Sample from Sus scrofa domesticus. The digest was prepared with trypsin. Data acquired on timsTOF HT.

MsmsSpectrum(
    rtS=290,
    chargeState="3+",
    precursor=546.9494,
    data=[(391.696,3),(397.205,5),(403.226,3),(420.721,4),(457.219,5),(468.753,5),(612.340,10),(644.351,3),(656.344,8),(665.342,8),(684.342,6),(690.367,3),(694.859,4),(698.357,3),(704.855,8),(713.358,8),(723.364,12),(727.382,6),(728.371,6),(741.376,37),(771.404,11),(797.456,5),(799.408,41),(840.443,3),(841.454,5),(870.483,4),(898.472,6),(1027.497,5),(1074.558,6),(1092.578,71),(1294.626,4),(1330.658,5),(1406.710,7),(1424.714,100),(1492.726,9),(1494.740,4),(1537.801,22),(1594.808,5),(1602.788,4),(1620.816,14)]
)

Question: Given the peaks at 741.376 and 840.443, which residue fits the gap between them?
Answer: The peaks are 99.067 apart, matching valine (V) with residue mass 99.068.

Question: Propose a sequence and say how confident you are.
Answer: TINREGGAVESKSYK
How sure: almost certain

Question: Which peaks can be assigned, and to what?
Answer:
* 397.205 = y3
* 612.340 = y5
* 741.376 = y6
* 840.443 = y7
* 420.721 = y7^2
* 1424.714 = y13
* 1537.801 = y14
* 728.371 = b7
* 799.408 = b8
* 898.472 = b9
* 1027.497 = b10
* 665.342 = b13^2
* 1492.726 = b14
* 723.364 = y6-H2O
* 1406.710 = y13-H2O
* 391.696 = b8-NH3^2
* 656.344 = b13-H2O^2
* 771.404 = a8
* 870.483 = a9